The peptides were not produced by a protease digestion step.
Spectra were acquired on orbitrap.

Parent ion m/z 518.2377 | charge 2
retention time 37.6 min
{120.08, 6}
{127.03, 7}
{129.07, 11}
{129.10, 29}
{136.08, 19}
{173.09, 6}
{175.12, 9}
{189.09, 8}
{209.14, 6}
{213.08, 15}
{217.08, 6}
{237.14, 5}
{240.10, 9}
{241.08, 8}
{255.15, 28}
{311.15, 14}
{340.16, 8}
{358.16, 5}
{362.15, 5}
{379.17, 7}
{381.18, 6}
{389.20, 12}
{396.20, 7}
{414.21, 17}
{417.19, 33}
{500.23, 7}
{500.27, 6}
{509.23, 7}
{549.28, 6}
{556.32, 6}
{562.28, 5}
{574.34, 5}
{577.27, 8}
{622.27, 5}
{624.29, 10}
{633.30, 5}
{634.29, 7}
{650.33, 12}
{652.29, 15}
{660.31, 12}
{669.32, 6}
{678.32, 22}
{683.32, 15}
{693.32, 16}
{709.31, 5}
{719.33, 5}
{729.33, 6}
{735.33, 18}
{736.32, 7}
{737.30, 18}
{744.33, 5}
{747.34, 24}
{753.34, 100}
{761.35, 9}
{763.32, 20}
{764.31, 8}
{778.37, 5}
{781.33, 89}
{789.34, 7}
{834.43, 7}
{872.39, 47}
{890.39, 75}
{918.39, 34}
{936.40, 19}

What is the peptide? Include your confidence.
EQRYTCHV (almost certain)

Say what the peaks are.
y2 255.15, y3 358.16, y5 622.27, y6 778.37, b3 414.21, b4 577.27, b5 678.32, b6 781.33, b7 918.39, y2-H2O 237.14, y6-NH3 761.35, b2-H2O 240.10, b3-H2O 396.20, b5-H2O 660.31, b6-H2O 763.32, b6-NH3 764.31, a4 549.28, a5 650.33, a6 753.34, a7 890.39, precursor-H2O++ 509.23, immonium Y 136.08

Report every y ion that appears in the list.
y2, y3, y5 and y6.

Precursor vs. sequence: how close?
Calculated m/z 518.2375 implies an error of +0.5 ppm.

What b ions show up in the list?
b3, b4, b5, b6 and b7.